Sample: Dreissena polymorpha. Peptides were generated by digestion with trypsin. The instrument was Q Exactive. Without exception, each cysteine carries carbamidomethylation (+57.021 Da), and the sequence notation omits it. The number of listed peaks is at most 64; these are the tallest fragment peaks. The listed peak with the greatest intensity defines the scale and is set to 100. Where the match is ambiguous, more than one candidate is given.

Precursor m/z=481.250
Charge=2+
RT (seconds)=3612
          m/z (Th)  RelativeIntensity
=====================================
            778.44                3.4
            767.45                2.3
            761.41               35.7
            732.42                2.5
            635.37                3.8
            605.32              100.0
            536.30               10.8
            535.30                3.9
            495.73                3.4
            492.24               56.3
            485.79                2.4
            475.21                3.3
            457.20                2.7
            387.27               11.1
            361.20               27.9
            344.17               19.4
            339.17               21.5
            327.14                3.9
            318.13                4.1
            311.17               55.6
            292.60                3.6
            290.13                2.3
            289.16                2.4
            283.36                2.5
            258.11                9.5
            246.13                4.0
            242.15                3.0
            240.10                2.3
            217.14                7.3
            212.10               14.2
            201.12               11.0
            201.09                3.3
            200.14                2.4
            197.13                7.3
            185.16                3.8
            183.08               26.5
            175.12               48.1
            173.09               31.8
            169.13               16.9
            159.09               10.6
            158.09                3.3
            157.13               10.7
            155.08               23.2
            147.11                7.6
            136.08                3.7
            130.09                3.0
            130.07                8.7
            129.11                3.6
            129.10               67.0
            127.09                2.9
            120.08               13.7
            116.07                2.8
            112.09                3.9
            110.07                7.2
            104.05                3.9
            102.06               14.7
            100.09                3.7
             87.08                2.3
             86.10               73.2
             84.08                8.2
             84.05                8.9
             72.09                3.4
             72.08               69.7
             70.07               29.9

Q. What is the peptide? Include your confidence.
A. EAGVLMWR (99%)

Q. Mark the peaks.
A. 605.32 is y4; 86.10 is imm. L/I; 72.08 is imm. V; 492.24 is y3; 175.12 is y1; 761.41 is y6; 173.09 is a2; 361.20 is y2; 183.08 is b2-H2O; 339.17 is b4-H2O; 344.17 is y2-NH3; 102.06 is a1; 159.09 is imm. W; 258.11 is b3; 84.05 is imm. E-H2O; 318.13 is internal MW; 104.05 is imm. M; 112.09 is imm. R-NH3; 129.11 is imm. R; 158.09 is y1-NH3; 475.21 is y3-NH3; 201.09 is b2; 290.13 is internal MW-CO; 240.10 is b3-H2O

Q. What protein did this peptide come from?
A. 2-oxoisovalerate dehydrogenase subunit alpha (DPMN_093686, A0A9D4R254), residues 157 to 164.